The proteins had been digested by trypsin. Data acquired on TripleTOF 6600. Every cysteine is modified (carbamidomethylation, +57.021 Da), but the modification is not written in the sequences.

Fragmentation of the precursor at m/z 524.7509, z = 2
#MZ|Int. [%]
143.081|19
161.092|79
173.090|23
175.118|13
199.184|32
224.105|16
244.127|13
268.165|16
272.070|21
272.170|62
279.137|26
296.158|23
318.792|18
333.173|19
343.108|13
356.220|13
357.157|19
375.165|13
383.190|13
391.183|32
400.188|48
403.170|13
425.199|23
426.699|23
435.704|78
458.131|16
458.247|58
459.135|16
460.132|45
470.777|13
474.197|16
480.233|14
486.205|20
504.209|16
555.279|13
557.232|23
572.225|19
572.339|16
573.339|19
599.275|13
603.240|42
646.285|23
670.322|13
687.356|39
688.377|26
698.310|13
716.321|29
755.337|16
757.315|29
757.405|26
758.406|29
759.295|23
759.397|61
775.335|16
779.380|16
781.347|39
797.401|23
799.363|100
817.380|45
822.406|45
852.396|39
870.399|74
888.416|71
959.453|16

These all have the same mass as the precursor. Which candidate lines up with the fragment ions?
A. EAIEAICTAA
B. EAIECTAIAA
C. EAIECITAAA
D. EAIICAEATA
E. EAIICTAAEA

C

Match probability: 99%
Fragment annotation: {"799.363": "b7-18", "161.092": "y2", "870.399": "b8-18", "888.416": "b8", "817.380": "b7", "603.240": "b5", "716.321": "b6", "296.158": "b3-18", "173.090": "a2", "425.199": "b4-18", "143.081": "y2-18", "333.173": "y4", "504.209": "internal-ECIT", "959.453": "b9", "244.127": "internal-TAA", "698.310": "b6-18"}